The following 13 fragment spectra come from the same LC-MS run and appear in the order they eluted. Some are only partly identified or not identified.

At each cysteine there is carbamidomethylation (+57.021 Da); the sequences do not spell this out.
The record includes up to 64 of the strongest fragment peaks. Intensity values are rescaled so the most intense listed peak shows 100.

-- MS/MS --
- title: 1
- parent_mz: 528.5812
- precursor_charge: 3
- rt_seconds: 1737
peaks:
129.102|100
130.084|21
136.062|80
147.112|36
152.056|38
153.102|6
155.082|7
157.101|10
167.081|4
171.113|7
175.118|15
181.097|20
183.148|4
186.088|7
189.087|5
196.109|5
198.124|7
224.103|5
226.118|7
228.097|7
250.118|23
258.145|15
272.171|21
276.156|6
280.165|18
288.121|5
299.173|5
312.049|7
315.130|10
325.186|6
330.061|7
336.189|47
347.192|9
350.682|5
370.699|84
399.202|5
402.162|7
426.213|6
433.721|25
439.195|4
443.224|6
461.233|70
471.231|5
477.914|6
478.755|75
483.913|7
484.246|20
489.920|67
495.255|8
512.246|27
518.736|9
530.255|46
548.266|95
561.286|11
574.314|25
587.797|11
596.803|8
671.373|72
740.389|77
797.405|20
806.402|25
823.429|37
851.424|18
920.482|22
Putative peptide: KSSTGSPTS[Phospho]PLNAEK - 95%
Organism: Homo sapiens
Annotated peaks:
- 147.112: y1 +K
- 276.156: y2 +E
- 347.192: y3 +A
- 574.314: y5 +LN
- 671.373: y6 +P
- 336.189: y6++
- 518.736: y9++ +PTS[Phospho]
- 461.233: b5
- 548.266: b6 +S
- 129.102: y1-H2O
- 130.084: y1-NH3
- 258.145: y2-H2O
- 740.389: y7-H3PO4
- 370.699: y7-H3PO4++
- 198.124: b2-H2O
- 443.224: b5-H2O
- 530.255: b6-H2O
- 186.088: int NA
- 189.087: int ST
- 299.173: int LNA
- 315.130: int NAE
- 325.186: int PLN

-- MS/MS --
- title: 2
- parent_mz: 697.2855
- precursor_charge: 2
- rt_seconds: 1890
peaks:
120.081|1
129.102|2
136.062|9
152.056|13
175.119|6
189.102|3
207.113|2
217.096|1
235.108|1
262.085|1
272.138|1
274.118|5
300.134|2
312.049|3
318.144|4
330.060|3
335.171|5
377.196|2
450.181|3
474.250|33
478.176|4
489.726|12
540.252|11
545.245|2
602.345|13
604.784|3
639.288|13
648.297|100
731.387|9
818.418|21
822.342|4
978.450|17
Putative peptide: S[Phospho]FTCSEKPMAR - 75%; SFT[Phospho]CSEKPMAR - 25%
Too few site-determining ions to place the modification firmly.
Organism: Homo sapiens
Annotated peaks (top candidate):
- 175.119: y1 +R
- 377.196: y3 +MA
- 474.250: y4 +P
- 602.345: y5 +K
- 731.387: y6 +E
- 818.418: y7 +S
- 978.450: y8 +C
- 489.726: y8++
- 540.252: y9++ +T
- 604.784: y10-H2O++
- 217.096: b2-H3PO4
- 318.144: b3-H3PO4
- 478.176: b4-H3PO4
- 822.342: b7-H3PO4
- 648.297: parent-H3PO4++
- 262.085: int TC
- 120.081: imm. F

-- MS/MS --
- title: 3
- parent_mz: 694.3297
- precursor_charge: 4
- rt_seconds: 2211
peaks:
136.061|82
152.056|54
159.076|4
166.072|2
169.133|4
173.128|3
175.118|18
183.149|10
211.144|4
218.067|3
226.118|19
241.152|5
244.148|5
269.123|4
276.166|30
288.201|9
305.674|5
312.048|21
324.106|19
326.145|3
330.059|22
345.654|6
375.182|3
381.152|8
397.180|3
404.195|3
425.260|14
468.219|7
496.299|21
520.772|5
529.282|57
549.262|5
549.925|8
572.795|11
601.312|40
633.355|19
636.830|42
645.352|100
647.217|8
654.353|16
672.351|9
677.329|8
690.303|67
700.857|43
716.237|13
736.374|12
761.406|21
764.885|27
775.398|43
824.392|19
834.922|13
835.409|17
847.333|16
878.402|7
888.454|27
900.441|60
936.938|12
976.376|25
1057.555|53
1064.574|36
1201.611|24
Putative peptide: SHSS[Phospho]PASLQLGTGAGAAGSPAQQHAHLR - 40%; S[Phospho]HSSPASLQLGTGAGAAGSPAQQHAHLR - 40%; SHS[Phospho]SPASLQLGTGAGAAGSPAQQHAHLR - 10%
Too few site-determining ions to place the modification firmly.
Organism: Homo sapiens
Annotated peaks (top candidate):
- 175.118: y1 +R
- 288.201: y2 +L
- 425.260: y3 +H
- 496.299: y4 +A
- 633.355: y5 +H
- 761.406: y6 +Q
- 1057.555: y9 +PAQ
- 529.282: y9++
- 572.795: y10++ +S
- 1201.611: y11 +G
- 601.312: y11++
- 636.830: y12++ +A
- 672.351: y13++ +A
- 700.857: y14++ +G
- 736.374: y15++ +A
- 764.885: y16++ +G
- 647.217: b6
- 847.333: b8 +SL
- 520.772: y9-NH3++
- 834.922: y18-H2O++
- 835.409: y18-NH3++
- 381.152: b4-H3PO4
- 716.237: b7-H2O
- 375.182: b8-H3PO4++
- 159.076: int AS

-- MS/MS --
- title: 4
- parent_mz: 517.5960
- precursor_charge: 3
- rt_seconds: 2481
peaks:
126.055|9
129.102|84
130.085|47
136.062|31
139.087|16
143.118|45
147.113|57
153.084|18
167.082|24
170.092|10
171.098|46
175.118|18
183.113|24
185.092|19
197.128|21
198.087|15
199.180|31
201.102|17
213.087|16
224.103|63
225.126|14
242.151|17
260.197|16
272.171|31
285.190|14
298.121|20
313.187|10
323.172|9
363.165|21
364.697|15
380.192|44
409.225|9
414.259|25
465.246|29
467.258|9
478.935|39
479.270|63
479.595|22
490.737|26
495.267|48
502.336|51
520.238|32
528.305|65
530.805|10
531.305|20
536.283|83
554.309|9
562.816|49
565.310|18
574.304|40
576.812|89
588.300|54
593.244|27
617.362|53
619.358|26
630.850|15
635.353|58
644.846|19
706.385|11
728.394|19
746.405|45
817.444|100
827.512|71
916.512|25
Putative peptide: QSLS[Phospho]PMSQRPVLK - 98%
Organism: Homo sapiens
Annotated peaks:
- 147.113: y1 +K
- 260.197: y2 +L
- 827.512: y7
- 414.259: y7++
- 528.305: y9++ +PM
- 129.102: y1-H2O
- 130.085: y1-NH3
- 562.816: y10-H3PO4++
- 619.358: y11-H3PO4++
- 198.087: b2-H2O
Likely interfering peptide: S[Phospho]PGVAAAVAEDGGLKK/3 at m/z 517.26, with y5 502.336, y6 617.362, y7 746.405, y8 817.444, y9 916.512

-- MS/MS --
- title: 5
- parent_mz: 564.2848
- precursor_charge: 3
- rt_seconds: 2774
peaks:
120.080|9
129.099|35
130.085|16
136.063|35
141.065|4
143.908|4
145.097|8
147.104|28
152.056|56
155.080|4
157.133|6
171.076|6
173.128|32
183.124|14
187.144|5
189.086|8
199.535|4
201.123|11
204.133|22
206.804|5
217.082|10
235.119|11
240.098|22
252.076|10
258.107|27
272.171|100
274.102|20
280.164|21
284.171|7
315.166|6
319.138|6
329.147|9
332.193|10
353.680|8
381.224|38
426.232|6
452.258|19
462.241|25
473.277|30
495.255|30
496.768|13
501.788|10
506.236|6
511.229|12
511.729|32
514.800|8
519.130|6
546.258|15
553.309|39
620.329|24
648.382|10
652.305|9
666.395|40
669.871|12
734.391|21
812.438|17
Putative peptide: SSTAISTS[Phospho]PLLTAPHK - 80%; other - 20%
Annotated peaks:
- 284.171: y2 +HK
- 381.224: y3 +P
- 452.258: y4 +A
- 553.309: y5 +T
- 666.395: y6 +L
- 130.085: y1-NH3
- 648.382: y6-H2O
- 473.277: y9-H3PO4++
- 258.107: b3-H2O
- 329.147: b4-H2O

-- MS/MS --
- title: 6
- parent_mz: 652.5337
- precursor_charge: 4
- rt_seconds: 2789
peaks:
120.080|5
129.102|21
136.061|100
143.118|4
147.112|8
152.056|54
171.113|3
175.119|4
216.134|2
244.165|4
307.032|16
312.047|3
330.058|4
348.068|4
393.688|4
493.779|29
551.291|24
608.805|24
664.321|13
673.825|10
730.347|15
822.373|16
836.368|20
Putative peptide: KNS[Phospho]ITEIS[Phospho]DNEDDLLEYHRR - 55%; KNSIT[Phospho]EIS[Phospho]DNEDDLLEYHRR - 30%; other - 15%
Too few site-determining ions to place the modification firmly.
Organism: Homo sapiens
Annotated peaks (top candidate):
- 175.119: y1 +R
- 493.779: y7++
- 551.291: y8++ +D
- 608.805: y9++ +D
- 730.347: y11++ +NE
- 664.321: y10-H2O++
- 822.373: y13-H3PO4++

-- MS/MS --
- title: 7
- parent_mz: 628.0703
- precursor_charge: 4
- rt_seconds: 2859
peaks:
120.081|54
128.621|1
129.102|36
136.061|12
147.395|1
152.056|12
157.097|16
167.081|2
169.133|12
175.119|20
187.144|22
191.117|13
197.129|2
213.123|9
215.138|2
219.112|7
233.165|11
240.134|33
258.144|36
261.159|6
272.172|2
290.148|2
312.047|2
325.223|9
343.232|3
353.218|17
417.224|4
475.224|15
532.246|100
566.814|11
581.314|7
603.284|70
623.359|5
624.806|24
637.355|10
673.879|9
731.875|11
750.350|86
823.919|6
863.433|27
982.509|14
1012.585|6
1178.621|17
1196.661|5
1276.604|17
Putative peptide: GVTIPYRPKPSSS[Phospho]PVIFAGGQDR - 70%; GVTIPYRPKPSS[Phospho]SPVIFAGGQDR - 20%; GVTIPYRPKPS[Phospho]SSPVIFAGGQDR - 5%
Too few site-determining ions to place the modification firmly.
Organism: Homo sapiens
Annotated peaks (top candidate):
- 175.119: y1 +R
- 290.148: y2 +D
- 475.224: y4 +GQ
- 532.246: y5 +G
- 603.284: y6 +A
- 750.350: y7 +F
- 863.433: y8 +I
- 157.097: b2 +GV
- 258.144: b3 +T
- 1012.585: b9
- 1196.661: b11 +PS
- 823.919: b15++
- 240.134: b3-H2O
- 353.218: b4-H2O
- 129.102: a2
- 169.133: int PV-CO
- 187.144: int TI-CO
- 191.117: int FA-CO
- 197.129: int PV
- 215.138: int TI
- 219.112: int FA
- 233.165: int IF-CO
- 261.159: int IF
- 417.224: int PYR
- 120.081: imm. F

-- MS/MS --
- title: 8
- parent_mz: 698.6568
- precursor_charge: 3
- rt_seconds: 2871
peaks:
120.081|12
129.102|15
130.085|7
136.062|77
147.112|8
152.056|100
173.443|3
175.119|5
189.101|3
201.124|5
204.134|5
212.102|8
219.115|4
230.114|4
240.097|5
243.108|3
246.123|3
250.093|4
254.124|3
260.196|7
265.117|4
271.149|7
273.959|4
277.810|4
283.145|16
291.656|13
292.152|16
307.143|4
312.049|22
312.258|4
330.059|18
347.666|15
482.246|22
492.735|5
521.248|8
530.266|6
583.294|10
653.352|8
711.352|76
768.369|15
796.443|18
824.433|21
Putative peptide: RNPNTQLSTS[Phospho]FDETYIK - 60%; RNPNTQLS[Phospho]TSFDETYIK - 20%; RNPNTQLST[Phospho]SFDETYIK - 15%
Too few site-determining ions to place the modification firmly.
Organism: Homo sapiens
Annotated peaks (top candidate):
- 147.112: y1 +K
- 260.196: y2 +I
- 653.352: y5 +ETY
- 768.369: y6 +D
- 271.149: b2 +RN
- 482.246: b4 +PN
- 583.294: b5 +T
- 292.152: b5++
- 711.352: b6 +Q
- 824.433: b7 +L
- 129.102: y1-H2O
- 130.085: y1-NH3
- 492.735: y8-H3PO4++
- 254.124: b2-NH3
- 283.145: b5-H2O++
- 347.666: b6-NH3++
- 796.443: a7
- 201.124: int LS
- 212.102: int NP
- 230.114: int TQ
- 265.117: int TY
- 120.081: imm. F

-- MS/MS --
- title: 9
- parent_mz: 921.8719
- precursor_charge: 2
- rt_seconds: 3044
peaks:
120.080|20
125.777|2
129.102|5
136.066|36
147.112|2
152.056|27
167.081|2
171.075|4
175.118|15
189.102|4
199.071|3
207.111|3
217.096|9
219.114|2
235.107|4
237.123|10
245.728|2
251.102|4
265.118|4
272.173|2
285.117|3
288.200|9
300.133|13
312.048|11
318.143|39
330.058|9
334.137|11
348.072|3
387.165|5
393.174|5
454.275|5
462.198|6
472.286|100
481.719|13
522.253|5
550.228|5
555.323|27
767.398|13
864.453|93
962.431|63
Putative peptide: FSTYS[Phospho]QSPPDT[Phospho]PSLR - 60%; FST[Phospho]YSQSPPDT[Phospho]PSLR - 15%; FSTYSQS[Phospho]PPDT[Phospho]PSLR - 10%
Too few site-determining ions to place the modification firmly.
Organism: Homo sapiens
Annotated peaks (top candidate):
- 175.118: y1 +R
- 288.200: y2 +L
- 472.286: y4 +PS
- 962.431: y8
- 481.719: y8++
- 235.107: b2 +FS
- 454.275: y4-H2O
- 555.323: y5-H3PO4
- 767.398: y7-H3PO4
- 864.453: y8-H3PO4
- 217.096: b2-H2O
- 318.143: b3-H2O
- 207.111: a2
- 237.123: int TY-CO
- 265.118: int TY
- 120.080: imm. F

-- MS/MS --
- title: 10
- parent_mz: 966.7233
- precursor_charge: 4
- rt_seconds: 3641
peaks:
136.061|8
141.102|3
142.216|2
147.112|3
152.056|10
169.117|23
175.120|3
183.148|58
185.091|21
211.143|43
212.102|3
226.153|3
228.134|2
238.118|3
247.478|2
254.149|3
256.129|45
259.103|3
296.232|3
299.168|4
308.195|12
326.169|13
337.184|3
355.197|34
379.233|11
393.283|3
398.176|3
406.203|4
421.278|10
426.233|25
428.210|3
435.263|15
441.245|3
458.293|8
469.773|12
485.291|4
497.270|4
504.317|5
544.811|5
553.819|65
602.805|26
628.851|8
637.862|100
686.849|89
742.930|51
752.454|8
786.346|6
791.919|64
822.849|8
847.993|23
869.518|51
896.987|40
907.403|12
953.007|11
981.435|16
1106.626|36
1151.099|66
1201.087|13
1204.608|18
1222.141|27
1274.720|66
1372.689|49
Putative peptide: GSNPLDGRDS[Phospho]PSAGGPVGQLEPIPIPAPAS[Phospho]PGTRPTLK - 80%; other - 20%
Annotated peaks:
- 147.112: y1 +K
- 458.293: y4 +PTL
- 869.518: y8
- 435.263: y8++
- 1204.608: y11 +PAS[Phospho]
- 602.805: y11++
- 1372.689: y13 +PA
- 686.849: y13++
- 791.919: y15++ +PI
- 896.987: y17++ +PI
- 259.103: b3 +GSN
- 822.849: b17++
- 469.773: y9-H3PO4++
- 1106.626: y11-H3PO4
- 553.819: y11-H3PO4++
- 1274.720: y13-H3PO4
- 637.862: y13-H3PO4++
- 742.930: y15-H3PO4++
- 847.993: y17-H3PO4++
- 981.435: b10-H3PO4
- 183.148: int PL-CO
- 185.091: int PS
- 211.143: int PL
- 212.102: int NP
- 238.118: int PSA-H2O
- 254.149: int GPV
- 256.129: int PSA
- 299.168: int GQL
- 308.195: int PIP
- 326.169: int PLD
- 337.184: int PAPA
- 379.233: int PIPA
- 421.278: int PIPI
- 428.210: int GQLE

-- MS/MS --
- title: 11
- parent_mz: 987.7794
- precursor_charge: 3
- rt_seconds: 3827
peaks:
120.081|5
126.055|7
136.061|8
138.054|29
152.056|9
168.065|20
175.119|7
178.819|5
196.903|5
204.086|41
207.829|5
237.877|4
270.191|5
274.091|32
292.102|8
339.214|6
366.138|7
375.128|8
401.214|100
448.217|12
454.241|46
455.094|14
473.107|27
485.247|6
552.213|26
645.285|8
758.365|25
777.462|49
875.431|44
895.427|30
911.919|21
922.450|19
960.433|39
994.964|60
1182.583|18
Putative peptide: RLS[Phospho]DPLLPS[Phospho]PEDETGSLVHLEDPER - 85%; other - 15%
Organism: Homo sapiens
Annotated peaks:
- 175.119: y1 +R
- 401.214: y3 +PE
- 645.285: y5 +ED
- 758.365: y6 +L
- 895.427: y7 +H
- 448.217: y7++
- 911.919: y16++
- 270.191: b2 +RL
- 552.213: b4 +S[Phospho]D
- 875.431: b7 +PLL
- 994.964: y18-H3PO4++
- 339.214: b3-H3PO4
- 454.241: b4-H3PO4
- 777.462: b7-H3PO4

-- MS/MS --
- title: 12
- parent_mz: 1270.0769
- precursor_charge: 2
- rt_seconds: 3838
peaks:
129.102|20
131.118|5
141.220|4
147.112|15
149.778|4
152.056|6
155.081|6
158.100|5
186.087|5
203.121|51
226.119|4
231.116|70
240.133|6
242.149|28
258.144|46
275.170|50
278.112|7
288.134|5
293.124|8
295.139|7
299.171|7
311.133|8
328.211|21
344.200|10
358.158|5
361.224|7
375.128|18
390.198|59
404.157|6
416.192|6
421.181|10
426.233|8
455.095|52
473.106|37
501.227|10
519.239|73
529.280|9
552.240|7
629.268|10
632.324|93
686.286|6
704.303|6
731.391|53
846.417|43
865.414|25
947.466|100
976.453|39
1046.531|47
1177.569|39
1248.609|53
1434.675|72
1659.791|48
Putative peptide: MVIQGPSS[Phospho]PQGEAMVTDVLEDQK - 80%; MVIQGPS[Phospho]SPQGEAMVTDVLEDQK - 20%
Too few site-determining ions to place the modification firmly.
Organism: Homo sapiens
Annotated peaks (top candidate):
- 147.112: y1 +K
- 275.170: y2 +Q
- 390.198: y3 +D
- 519.239: y4 +E
- 632.324: y5 +L
- 731.391: y6 +V
- 846.417: y7 +D
- 947.466: y8 +T
- 1046.531: y9 +V
- 1177.569: y10 +M
- 1248.609: y11 +A
- 1434.675: y13 +GE
- 1659.791: y15 +PQ
- 231.116: b2 +MV
- 344.200: b3 +I
- 529.280: b5 +QG
- 129.102: y1-H2O
- 258.144: y2-NH3
- 501.227: y4-H2O
- 203.121: a2
- 155.081: int GP
- 186.087: int QG
- 226.119: int PQ
- 242.149: int IQ
- 299.171: int IQG
- 358.158: int LED

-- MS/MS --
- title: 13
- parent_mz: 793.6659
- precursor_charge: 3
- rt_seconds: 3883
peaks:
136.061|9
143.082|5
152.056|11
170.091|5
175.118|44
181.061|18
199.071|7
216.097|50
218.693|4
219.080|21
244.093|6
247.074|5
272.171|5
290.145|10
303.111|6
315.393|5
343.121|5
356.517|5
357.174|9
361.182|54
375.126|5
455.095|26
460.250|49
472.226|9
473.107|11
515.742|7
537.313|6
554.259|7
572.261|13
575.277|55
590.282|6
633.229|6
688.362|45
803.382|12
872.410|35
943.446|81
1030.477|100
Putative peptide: SQSSSLLDMGNMSAS[Phospho]DLDVADR - 99%
Organism: Homo sapiens
Annotated peaks:
- 175.118: y1 +R
- 290.145: y2 +D
- 361.182: y3 +A
- 460.250: y4 +V
- 575.277: y5 +D
- 688.362: y6 +L
- 803.382: y7 +D
- 216.097: b2 +SQ
- 590.282: b6
- 872.410: y8-H3PO4
- 943.446: y9-H3PO4
- 472.226: y9-H3PO4++
- 1030.477: y10-H3PO4
- 515.742: y10-H3PO4++
- 199.071: b2-NH3
- 572.261: b6-H2O
- 219.080: int MS
- 247.074: int DM
- 303.111: int MGN

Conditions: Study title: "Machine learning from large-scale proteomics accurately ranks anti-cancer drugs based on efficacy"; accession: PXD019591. The origin of the sample is Homo sapiens. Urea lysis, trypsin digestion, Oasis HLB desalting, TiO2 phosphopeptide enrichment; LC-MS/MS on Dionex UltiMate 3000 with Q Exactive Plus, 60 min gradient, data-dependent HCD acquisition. Peptides were generated by digestion with trypsin. The mass spectrometer used for acquisition was Q Exactive Plus.